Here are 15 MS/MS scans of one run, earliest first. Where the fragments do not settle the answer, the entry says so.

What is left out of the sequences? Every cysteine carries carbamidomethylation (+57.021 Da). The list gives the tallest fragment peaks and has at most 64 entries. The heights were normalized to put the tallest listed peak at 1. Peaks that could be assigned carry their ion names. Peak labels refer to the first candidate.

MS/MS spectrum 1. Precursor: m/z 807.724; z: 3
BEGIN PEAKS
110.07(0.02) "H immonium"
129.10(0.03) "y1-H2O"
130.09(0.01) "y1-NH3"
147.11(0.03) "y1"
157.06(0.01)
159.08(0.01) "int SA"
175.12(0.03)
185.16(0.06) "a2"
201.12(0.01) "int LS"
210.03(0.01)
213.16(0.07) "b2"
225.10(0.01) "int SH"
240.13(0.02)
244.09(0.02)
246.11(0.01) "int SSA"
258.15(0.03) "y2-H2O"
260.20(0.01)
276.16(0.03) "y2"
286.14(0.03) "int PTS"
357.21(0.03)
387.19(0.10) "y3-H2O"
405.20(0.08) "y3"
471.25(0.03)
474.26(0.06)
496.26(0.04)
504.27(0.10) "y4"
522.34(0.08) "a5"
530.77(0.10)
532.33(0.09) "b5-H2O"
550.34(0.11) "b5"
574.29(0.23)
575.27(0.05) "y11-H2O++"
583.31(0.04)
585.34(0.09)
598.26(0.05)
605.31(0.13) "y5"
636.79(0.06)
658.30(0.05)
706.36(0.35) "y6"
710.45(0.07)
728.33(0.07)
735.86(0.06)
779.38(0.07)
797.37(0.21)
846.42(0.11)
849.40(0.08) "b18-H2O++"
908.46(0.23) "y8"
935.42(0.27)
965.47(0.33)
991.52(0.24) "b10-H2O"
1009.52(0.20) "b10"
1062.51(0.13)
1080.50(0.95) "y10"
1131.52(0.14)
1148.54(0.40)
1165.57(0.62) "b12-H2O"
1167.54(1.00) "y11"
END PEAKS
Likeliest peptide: VLLSHPTSSSSSASN[Deamidated]GTTTTVEEK
Confidence: 0.90
Theoretical neutral mass: 2420.1555 Da
Backbone bonds with an ion: 12 of 23

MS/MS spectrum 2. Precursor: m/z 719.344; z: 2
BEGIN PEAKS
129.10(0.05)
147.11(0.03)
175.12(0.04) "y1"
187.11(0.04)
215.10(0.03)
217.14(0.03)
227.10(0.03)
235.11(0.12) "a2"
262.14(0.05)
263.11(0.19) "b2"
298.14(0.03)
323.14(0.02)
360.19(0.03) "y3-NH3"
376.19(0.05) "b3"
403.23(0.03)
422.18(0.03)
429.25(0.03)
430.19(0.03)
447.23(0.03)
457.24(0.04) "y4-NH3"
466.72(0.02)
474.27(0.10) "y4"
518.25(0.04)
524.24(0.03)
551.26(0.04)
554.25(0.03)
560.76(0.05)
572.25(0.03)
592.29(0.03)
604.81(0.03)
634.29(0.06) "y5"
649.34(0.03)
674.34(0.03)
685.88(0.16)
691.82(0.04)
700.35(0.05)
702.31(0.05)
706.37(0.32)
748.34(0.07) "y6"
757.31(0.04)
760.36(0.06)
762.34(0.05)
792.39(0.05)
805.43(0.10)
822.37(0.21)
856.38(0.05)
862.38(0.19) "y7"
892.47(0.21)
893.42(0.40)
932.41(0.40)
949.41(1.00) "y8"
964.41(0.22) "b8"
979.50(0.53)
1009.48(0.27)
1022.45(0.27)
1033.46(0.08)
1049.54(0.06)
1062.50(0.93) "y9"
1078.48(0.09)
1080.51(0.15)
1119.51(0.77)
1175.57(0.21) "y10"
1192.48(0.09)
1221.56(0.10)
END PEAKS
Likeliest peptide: M[Dioxidation]VIISNNCPTTR
Confidence: 0.80

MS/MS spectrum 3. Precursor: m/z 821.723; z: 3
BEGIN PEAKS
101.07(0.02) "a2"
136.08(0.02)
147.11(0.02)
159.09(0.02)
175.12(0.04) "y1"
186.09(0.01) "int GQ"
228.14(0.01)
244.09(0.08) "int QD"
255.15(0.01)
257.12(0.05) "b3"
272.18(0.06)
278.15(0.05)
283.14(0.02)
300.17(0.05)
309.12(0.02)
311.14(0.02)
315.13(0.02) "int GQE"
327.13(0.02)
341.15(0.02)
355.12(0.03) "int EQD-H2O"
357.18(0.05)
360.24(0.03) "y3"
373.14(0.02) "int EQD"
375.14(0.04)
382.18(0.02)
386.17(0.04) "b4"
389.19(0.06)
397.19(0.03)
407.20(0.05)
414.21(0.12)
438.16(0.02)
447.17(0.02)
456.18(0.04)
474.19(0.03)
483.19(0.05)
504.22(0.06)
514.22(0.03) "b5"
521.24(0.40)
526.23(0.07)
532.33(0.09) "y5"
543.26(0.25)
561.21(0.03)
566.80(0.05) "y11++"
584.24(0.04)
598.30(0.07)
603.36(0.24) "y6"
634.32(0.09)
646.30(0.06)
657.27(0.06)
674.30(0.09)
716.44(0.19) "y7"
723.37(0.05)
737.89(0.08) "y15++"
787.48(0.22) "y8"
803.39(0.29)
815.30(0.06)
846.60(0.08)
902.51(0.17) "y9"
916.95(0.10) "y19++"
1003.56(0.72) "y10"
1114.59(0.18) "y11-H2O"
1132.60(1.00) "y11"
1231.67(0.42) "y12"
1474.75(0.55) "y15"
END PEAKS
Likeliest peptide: AGQEQDGATEGGEVETDALATAGKR with an M+2 precursor
Confidence: 0.99
Theoretical neutral mass: 2460.1365 Da
Backbone bonds with an ion: 15 of 24
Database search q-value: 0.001

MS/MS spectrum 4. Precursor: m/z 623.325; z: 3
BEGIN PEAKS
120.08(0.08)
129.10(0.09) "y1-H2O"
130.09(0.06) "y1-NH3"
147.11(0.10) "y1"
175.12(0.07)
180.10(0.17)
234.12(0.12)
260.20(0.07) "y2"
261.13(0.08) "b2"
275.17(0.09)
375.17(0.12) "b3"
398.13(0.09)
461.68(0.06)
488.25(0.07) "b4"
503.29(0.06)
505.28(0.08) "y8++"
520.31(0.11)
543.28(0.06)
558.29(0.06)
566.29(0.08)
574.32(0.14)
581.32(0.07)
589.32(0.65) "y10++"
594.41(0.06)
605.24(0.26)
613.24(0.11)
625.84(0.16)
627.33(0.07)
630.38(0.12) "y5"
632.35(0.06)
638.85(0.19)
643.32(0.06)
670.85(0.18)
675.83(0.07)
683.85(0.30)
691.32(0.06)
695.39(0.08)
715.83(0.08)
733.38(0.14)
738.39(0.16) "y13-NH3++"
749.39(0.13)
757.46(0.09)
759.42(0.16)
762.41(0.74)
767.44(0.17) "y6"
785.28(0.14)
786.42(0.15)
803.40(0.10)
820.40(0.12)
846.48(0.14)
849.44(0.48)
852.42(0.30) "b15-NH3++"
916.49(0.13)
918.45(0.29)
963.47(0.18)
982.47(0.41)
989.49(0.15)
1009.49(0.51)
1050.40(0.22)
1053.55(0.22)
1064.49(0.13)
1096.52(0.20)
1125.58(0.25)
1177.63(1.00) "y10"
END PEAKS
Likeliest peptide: LM[Oxidation]NLMAPANQHQELIK with an M+1 precursor
Confidence: 0.98
Theoretical neutral mass: 1865.9492 Da
Backbone bonds with an ion: 9 of 15
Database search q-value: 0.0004

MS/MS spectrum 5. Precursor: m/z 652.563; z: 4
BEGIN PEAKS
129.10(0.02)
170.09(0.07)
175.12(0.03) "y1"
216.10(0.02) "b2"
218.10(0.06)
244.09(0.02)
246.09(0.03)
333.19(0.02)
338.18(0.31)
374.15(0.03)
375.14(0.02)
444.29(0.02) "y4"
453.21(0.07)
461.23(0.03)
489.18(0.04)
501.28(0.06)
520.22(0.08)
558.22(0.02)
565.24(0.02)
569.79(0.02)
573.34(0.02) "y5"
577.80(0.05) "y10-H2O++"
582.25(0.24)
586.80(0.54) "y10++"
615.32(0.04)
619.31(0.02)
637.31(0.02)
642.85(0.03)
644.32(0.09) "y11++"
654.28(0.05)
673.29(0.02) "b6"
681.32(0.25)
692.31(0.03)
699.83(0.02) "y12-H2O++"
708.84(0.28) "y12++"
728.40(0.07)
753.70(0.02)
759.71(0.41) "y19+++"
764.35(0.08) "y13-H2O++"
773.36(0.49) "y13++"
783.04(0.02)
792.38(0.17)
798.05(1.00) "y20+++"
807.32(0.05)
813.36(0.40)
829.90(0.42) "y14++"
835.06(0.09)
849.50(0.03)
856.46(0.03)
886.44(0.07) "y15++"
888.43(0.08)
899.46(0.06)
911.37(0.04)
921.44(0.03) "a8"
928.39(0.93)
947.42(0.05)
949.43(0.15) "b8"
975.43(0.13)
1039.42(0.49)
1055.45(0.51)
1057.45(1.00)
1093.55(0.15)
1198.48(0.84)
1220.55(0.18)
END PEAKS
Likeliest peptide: SQN[Deamidated]GREYLLEEDQRGEEEVVAR
Confidence: 0.95
Theoretical neutral mass: 2606.2209 Da
Backbone bonds with an ion: 12 of 21
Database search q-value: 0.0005

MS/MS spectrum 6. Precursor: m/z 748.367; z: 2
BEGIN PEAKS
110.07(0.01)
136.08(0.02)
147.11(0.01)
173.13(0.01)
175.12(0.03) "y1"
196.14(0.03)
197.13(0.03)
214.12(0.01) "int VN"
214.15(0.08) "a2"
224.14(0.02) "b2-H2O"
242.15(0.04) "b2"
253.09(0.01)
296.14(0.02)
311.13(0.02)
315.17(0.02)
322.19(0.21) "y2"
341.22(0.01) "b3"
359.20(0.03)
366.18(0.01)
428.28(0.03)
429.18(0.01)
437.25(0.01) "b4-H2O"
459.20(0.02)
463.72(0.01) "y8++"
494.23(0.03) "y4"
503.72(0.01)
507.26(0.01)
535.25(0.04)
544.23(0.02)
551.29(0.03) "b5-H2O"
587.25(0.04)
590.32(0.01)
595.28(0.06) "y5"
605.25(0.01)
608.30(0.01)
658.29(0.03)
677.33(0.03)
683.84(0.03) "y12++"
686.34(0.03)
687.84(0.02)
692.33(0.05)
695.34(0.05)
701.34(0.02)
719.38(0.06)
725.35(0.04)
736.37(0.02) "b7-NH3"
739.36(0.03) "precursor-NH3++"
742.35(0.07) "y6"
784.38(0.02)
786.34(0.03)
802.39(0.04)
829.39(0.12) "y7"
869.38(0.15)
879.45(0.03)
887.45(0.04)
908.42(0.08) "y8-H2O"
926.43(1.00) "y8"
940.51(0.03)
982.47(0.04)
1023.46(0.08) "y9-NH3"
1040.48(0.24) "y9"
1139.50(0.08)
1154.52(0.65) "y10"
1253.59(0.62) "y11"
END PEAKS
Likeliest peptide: QIVNNPSFTGDFR with an M+1 precursor
Confidence: 0.99
Theoretical neutral mass: 1493.7263 Da
Backbone bonds with an ion: 11 of 12
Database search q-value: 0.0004

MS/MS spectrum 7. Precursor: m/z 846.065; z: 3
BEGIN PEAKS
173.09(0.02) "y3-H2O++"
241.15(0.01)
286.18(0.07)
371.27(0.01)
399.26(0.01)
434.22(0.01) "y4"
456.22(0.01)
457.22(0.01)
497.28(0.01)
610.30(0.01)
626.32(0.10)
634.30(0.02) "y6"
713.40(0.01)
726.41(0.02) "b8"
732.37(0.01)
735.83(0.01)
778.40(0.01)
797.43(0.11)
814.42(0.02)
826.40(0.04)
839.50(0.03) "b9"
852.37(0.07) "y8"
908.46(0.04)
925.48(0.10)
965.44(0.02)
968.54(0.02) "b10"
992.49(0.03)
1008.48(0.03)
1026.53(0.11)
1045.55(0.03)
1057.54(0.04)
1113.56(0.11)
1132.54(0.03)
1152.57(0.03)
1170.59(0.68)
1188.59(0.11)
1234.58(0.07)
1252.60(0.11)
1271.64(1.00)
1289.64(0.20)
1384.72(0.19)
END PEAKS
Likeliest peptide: SKPAAATVIEEEGDGDISMAEAESK with an M+1 precursor
Confidence: 0.90
Theoretical neutral mass: 2534.1694 Da
Backbone bonds with an ion: 6 of 24
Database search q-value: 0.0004

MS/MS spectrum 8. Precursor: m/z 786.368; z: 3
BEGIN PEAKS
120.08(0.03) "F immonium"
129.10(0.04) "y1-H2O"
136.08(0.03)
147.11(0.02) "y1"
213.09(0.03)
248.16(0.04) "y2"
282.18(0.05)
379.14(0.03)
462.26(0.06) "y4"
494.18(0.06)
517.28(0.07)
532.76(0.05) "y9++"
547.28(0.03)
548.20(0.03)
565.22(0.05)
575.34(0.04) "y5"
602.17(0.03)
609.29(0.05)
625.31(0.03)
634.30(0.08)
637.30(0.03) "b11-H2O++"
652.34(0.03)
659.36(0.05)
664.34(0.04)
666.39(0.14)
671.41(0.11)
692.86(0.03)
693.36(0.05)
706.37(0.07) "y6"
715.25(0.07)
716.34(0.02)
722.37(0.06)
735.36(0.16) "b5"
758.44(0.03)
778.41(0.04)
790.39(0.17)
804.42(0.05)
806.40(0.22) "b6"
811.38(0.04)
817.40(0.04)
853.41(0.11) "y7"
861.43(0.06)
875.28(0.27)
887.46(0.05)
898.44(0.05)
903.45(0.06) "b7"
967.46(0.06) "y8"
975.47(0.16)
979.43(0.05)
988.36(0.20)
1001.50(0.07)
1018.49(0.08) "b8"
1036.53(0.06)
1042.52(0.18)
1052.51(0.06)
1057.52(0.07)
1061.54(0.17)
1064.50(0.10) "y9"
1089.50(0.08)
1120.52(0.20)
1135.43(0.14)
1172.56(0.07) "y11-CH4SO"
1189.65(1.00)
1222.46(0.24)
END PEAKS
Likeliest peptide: KIWCFAPDTN[Deamidated]GPNM[Oxidation]MIDVTK with an M+2 precursor
Confidence: 0.80
Also possible: KIWCFAPDTNGPNMM[Oxidation]IDVTK with an M+3 precursor 0.05

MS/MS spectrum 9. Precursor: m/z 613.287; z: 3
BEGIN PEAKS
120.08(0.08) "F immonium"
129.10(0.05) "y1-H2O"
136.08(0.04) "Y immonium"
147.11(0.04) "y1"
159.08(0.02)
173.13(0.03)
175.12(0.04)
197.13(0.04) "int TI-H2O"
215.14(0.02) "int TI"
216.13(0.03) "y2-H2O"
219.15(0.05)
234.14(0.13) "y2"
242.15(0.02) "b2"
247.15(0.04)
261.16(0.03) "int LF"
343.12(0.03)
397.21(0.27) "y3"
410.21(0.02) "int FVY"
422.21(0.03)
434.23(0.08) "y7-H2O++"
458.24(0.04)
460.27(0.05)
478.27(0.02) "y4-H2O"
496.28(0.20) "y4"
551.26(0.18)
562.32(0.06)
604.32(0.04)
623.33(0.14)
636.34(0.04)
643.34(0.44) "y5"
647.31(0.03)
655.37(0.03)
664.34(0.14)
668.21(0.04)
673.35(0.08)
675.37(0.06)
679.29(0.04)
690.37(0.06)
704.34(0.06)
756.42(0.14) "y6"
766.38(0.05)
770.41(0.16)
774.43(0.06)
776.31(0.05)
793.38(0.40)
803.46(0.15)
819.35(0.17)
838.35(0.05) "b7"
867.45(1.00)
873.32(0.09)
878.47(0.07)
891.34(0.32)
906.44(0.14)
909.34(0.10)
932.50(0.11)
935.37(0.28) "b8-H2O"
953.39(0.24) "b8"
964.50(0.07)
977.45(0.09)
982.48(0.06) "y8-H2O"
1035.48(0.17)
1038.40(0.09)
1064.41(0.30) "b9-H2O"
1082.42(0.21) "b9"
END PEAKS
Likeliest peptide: QLQTIDDDELFVYSK and an aluminium ion in place of three protons (+23.958 Da), position not fixed by the fragments
Confidence: 0.90

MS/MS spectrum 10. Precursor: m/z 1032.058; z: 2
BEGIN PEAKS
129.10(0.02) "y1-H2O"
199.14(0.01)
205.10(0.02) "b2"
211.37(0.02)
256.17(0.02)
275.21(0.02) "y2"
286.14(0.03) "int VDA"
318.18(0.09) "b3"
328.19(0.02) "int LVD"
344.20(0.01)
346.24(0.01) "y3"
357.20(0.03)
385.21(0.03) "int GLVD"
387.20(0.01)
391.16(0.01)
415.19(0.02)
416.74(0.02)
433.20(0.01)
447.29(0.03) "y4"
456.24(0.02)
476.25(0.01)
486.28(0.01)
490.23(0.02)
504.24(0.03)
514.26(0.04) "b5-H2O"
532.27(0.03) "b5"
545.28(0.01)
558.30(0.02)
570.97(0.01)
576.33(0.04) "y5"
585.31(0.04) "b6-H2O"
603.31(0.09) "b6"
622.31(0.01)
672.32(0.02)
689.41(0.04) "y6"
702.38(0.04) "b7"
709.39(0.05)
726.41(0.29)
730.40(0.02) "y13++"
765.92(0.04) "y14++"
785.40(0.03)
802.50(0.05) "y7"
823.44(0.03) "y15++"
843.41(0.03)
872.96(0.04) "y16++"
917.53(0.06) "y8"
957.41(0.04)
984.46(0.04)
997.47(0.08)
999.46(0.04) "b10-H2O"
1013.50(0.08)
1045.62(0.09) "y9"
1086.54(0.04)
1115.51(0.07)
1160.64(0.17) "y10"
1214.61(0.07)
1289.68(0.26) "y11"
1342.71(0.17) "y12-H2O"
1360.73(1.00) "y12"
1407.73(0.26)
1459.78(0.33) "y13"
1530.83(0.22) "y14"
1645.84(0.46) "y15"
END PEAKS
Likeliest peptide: FGLVDAVAEDKDLLETAKK with an M+1 precursor
Confidence: 0.99
Theoretical neutral mass: 2061.0994 Da
Backbone bonds with an ion: 16 of 18
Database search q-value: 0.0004

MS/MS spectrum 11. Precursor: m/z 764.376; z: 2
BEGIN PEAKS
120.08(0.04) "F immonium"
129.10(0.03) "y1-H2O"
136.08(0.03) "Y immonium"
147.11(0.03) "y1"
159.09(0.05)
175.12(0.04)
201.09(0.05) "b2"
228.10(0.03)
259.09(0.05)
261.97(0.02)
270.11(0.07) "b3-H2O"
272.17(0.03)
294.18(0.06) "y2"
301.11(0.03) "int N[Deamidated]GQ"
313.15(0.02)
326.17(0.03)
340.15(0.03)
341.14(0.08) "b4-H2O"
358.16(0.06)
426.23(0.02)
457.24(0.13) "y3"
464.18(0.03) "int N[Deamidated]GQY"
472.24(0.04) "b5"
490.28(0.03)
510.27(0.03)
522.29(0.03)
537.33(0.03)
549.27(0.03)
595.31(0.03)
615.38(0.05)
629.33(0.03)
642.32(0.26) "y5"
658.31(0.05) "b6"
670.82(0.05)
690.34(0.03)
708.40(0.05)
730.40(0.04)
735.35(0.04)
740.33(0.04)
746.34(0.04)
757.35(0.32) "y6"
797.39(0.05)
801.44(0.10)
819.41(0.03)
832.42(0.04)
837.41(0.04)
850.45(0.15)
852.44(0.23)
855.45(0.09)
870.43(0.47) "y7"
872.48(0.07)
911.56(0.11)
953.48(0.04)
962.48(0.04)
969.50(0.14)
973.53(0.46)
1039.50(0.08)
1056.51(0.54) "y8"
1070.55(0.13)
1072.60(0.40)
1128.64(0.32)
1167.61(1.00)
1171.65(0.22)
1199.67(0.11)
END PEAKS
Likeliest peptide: AESALWLN[Deamidated]GQYFK
Confidence: 0.99
Theoretical neutral mass: 1526.7405 Da
Backbone bonds with an ion: 8 of 12
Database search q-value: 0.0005

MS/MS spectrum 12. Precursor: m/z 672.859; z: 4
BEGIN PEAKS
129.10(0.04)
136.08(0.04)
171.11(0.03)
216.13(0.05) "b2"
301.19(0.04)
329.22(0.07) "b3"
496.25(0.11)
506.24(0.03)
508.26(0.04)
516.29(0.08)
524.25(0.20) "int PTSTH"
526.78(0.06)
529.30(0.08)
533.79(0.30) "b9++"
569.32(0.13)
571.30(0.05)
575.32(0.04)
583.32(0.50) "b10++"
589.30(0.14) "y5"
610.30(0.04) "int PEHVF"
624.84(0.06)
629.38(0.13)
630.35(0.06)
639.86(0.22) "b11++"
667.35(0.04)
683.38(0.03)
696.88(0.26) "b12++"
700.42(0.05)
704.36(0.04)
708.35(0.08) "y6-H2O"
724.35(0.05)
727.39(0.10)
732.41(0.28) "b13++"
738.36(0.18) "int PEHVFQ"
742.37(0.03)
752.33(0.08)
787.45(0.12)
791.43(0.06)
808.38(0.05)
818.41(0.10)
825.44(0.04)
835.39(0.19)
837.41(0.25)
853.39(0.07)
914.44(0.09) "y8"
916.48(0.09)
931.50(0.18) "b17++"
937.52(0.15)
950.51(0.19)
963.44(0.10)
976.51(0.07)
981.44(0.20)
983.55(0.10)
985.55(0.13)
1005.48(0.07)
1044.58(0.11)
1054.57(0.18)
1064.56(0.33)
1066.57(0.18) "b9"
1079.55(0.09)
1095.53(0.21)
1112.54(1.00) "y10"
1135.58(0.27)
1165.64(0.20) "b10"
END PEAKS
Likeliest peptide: SKIPEHVFQVINALPTSTHPMTQL
Confidence: 0.99
Theoretical neutral mass: 2687.4105 Da
Backbone bonds with an ion: 11 of 23
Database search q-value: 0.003
Peptide ends: one end was not made by the enzyme

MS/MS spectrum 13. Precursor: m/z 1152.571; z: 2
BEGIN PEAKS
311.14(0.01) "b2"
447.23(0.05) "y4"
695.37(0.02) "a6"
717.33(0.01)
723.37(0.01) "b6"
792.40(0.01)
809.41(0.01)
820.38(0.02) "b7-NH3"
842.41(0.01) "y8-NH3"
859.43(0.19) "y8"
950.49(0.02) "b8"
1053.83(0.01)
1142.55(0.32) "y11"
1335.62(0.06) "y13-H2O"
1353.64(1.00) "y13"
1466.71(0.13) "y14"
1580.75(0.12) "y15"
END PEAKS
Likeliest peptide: YFLEGLNLPNPGEPSLDSQGR with an M+1 precursor
Confidence: 0.90
Theoretical neutral mass: 2302.1230 Da
Backbone bonds with an ion: 7 of 20
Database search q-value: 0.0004

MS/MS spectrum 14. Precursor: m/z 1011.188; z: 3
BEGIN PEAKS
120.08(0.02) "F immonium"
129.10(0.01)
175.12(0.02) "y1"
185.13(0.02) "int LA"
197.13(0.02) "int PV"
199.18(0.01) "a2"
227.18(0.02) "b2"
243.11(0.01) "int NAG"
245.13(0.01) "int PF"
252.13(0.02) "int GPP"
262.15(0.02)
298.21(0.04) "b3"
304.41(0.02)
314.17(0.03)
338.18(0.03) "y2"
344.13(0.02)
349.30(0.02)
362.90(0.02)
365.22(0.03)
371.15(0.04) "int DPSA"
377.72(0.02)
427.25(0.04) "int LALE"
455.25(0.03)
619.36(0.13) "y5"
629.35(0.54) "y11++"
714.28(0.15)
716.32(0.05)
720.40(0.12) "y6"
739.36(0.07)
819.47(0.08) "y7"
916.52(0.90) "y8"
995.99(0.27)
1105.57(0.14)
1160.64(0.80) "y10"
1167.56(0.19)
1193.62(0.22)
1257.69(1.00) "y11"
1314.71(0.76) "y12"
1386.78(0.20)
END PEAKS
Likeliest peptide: LLALEYPM[Oxidation]DPSADVNAGPPFPVTPALYR with an M+1 precursor
Confidence: 0.85
Theoretical neutral mass: 3029.5208 Da
Backbone bonds with an ion: 11 of 27
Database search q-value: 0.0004

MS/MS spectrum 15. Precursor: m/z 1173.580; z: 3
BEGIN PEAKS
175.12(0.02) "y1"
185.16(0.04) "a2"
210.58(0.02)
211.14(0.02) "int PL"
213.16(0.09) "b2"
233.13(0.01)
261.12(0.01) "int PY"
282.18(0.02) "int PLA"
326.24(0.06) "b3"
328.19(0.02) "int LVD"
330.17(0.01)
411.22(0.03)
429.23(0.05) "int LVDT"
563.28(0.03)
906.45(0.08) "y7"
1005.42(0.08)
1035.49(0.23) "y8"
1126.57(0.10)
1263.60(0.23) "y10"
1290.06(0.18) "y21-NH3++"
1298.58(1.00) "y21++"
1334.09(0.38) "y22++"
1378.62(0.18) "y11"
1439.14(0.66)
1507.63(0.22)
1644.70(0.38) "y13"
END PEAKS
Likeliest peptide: LVLVDTPLAPYFSENLTHEDLDEMNIEIMR with an M+1 precursor
Confidence: 0.90
Theoretical neutral mass: 3516.7157 Da
Backbone bonds with an ion: 10 of 29
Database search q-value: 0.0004

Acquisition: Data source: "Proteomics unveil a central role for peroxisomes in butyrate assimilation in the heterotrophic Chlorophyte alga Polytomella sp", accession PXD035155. The material is from Polytomella sp. SAG 198.80. Experimental condition: strain: SAG 198.80; material: cells; medium: HBP medium with butyrate (1 gC/L); time: exponential growth phase. The digestion used trypsin. Instrument | Q Exactive HF.